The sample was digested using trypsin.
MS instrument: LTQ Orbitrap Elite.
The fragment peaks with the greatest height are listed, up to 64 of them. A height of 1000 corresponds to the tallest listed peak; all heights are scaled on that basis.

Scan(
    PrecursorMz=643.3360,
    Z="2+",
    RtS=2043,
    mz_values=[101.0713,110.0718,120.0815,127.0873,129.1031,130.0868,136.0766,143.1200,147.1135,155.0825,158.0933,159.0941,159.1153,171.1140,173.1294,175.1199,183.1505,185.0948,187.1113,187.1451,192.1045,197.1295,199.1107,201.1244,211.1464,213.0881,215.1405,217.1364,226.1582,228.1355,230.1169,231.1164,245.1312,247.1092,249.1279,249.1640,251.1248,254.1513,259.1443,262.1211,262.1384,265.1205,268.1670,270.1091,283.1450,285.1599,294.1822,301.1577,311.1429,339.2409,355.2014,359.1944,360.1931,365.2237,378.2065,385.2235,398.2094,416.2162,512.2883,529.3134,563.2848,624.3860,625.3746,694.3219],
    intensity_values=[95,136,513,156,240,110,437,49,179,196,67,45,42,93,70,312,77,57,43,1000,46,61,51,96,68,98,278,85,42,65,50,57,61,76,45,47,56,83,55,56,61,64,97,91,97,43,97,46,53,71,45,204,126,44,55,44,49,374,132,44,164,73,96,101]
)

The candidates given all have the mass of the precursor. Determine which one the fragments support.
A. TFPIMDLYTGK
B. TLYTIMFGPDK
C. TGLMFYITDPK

B. In terms of matched b and y ions, the counts are 2 for A, 8 for B and 2 for C.

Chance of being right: 99%
Fragment matches:
- 147.1135: y1
- 262.1384: y2
- 359.1944: y3
- 416.2162: y4
- 563.2848: y5
- 694.3219: y6
- 215.1405: b2
- 378.2065: b3
- 129.1031: y1-H2O
- 130.0868: y1-NH3
- 398.2094: y4-H2O
- 197.1295: b2-H2O
- 360.1931: b3-H2O
- 187.1451: a2
- 127.0873: internal-GP-CO
- 155.0825: internal-GP
- 185.0948: internal-PD-CO
- 213.0881: internal-PD
- 217.1364: internal-IM-CO
- 245.1312: internal-IM
- 247.1092: internal-YT-H2O
- 265.1205: internal-YT
- 270.1091: internal-GPD
- 120.0815: imm F
- 136.0766: imm Y